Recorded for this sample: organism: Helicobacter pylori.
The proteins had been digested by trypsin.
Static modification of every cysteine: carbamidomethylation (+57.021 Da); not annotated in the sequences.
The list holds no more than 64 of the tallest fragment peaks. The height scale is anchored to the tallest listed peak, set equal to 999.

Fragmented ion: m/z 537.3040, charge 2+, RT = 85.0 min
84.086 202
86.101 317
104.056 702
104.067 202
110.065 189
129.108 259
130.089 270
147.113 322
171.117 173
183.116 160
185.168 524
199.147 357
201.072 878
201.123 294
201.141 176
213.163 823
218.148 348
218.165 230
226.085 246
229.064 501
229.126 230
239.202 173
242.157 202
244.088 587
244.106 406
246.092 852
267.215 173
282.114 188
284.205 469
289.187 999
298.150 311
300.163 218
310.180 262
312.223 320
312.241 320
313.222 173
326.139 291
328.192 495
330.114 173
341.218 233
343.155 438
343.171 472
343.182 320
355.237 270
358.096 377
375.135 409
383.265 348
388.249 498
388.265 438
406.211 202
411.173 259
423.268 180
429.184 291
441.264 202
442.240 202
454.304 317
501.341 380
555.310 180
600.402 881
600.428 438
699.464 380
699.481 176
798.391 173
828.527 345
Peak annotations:
147.113 y1 +K
218.148 y2 +A
289.187 y3 +A
388.249 y4 +V
501.341 y5 +I
600.402 y6 +V
699.481 y7 +V
828.527 y8 +E
246.092 b2 +MN
375.135 b3 +E
201.123 y2-17
229.064 b2-17
355.237 internal IVAA
383.265 internal VIVA
Top hit: MNEVVIVAAK (prob. 99%)
Chemical formula: C47H84N12O14S | Intensity explained: 30% | Bond coverage: 8 of 9 | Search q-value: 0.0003 | Precursor neutral mass: 1072.593 Da | Stretches of unproven order: M1-N2